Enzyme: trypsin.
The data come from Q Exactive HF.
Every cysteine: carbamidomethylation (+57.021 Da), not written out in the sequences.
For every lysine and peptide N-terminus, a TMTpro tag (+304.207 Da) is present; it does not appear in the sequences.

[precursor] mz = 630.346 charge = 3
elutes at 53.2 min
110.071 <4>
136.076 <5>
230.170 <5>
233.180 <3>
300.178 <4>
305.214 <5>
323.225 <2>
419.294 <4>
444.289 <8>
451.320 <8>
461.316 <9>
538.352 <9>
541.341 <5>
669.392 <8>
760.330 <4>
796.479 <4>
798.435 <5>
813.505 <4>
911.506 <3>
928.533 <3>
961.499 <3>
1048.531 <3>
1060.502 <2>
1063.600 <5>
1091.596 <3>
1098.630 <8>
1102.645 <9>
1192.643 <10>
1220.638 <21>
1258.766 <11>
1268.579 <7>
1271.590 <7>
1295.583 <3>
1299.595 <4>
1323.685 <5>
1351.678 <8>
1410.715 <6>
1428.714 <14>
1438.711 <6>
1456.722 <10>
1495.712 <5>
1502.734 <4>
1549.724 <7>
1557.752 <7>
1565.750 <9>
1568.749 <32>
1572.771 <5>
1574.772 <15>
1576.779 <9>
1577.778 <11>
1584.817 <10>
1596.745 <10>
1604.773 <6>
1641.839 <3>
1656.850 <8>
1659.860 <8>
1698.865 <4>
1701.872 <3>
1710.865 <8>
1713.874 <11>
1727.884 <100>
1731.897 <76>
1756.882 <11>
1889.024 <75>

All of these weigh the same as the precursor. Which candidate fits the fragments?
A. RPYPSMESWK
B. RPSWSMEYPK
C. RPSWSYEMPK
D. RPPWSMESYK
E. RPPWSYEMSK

RPPWSYEMSK, labeled E. Matched b and y ions per candidate: 4 for A, 4 for B, 4 for C, 7 for D and 13 for E.

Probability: 99%
Labelled peaks:
1889.024  precursor
1220.638  b(7)
1428.714  y(9)
1192.643  a(7)
538.352  y(2)
461.316  b(1)
451.320  y(1)
1351.678  b(8)
669.392  y(3)
1410.715  y(9)-H2O
1438.711  b(9)
1063.600  a(6)
1323.685  a(8)
541.341  b(2)-NH3
136.076  imm(Y)
798.435  y(4)
305.214  intact tag
1091.596  b(6)
1048.531  y(6)
911.506  b(5)-NH3
928.533  b(5)
961.499  y(5)